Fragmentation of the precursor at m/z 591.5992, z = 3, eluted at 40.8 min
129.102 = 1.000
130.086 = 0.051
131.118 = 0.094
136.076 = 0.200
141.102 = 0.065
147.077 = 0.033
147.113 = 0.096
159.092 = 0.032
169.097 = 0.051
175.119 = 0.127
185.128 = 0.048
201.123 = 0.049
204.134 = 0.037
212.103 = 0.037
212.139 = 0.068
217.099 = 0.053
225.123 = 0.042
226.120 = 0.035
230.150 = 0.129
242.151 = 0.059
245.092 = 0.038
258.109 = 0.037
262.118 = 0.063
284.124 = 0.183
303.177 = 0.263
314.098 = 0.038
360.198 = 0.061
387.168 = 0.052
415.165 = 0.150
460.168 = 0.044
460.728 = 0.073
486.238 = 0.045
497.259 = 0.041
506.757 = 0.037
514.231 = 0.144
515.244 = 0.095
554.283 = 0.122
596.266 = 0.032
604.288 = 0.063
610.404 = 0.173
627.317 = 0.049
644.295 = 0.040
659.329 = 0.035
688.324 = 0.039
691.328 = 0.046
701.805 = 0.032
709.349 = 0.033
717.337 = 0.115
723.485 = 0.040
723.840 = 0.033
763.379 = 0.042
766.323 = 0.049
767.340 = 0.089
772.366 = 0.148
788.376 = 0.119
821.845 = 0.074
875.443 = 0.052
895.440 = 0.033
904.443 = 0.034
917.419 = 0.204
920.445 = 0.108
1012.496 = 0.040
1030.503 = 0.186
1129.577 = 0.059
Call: IQEDYNDKYWDQR
Posterior probability: 99%
Molecular formula: C78H109N21O27 | Backbone bonds with an ion: 8 of 12 | Source protein: Gamma-tubulin complex component 2 (TUBGCP2, Q9BSJ2) | Precursor neutral mass: 1771.776 Da | Order not fixed by the main ion series: I1-Q2, Y5-D7, W10-D11
Peak assignments:
129.102 = 1.000 <?>
130.086 = 0.051 <?>
131.118 = 0.094 <?>
136.076 = 0.200 <imm(Y)>
141.102 = 0.065 <?>
147.077 = 0.033 <?>
147.113 = 0.096 <?>
159.092 = 0.032 <imm(W)>
169.097 = 0.051 <?>
175.119 = 0.127 <y1+>
185.128 = 0.048 <?>
201.123 = 0.049 <?>
204.134 = 0.037 <?>
212.103 = 0.037 <?>
212.139 = 0.068 <?>
217.099 = 0.053 <?>
225.123 = 0.042 <b2-NH3+>
226.120 = 0.035 <?>
230.150 = 0.129 <?>
242.151 = 0.059 <b2+>
245.092 = 0.038 <?>
258.109 = 0.037 <?>
262.118 = 0.063 <?>
284.124 = 0.183 <?>
303.177 = 0.263 <y2+>
314.098 = 0.038 <?>
360.198 = 0.061 <?>
387.168 = 0.052 <?>
415.165 = 0.150 <?>
460.168 = 0.044 <?>
460.728 = 0.073 <?>
486.238 = 0.045 <?>
497.259 = 0.041 <?>
506.757 = 0.037 <?>
514.231 = 0.144 <?>
515.244 = 0.095 <?>
554.283 = 0.122 <?>
596.266 = 0.032 <?>
604.288 = 0.063 <y4+>
610.404 = 0.173 <?>
627.317 = 0.049 <?>
644.295 = 0.040 <y9++>
659.329 = 0.035 <?>
688.324 = 0.039 <?>
691.328 = 0.046 <?>
701.805 = 0.032 <y10++>
709.349 = 0.033 <?>
717.337 = 0.115 <?>
723.485 = 0.040 <?>
723.840 = 0.033 <?>
763.379 = 0.042 <?>
766.323 = 0.049 <y11++>
767.340 = 0.089 <y5+>
772.366 = 0.148 <?>
788.376 = 0.119 <?>
821.845 = 0.074 <y12-NH3++>
875.443 = 0.052 <?>
895.440 = 0.033 <y6+>
904.443 = 0.034 <?>
917.419 = 0.204 <?>
920.445 = 0.108 <?>
1012.496 = 0.040 <?>
1030.503 = 0.186 <?>
1129.577 = 0.059 <?>
Probable second peptide in the scan: TKPADMVIEAYGHGQR (3+), giving 230.150: b2+; 360.198: y3+; 497.259: y4+; 554.283: y5+; 788.376: y7+; 917.419: y8+; 1030.503: y9+; 1129.577: y10+

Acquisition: Origin (species): Homo sapiens. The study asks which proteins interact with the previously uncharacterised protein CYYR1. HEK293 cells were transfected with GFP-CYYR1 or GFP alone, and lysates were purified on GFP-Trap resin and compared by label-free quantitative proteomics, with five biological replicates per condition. Conditions of this sample: strain: HEK293; material: cell lysate; extract: GFP-Trap affinity pull-down. Proteins were digested with trypsin. Acquired on Q Exactive HF-X with HCD.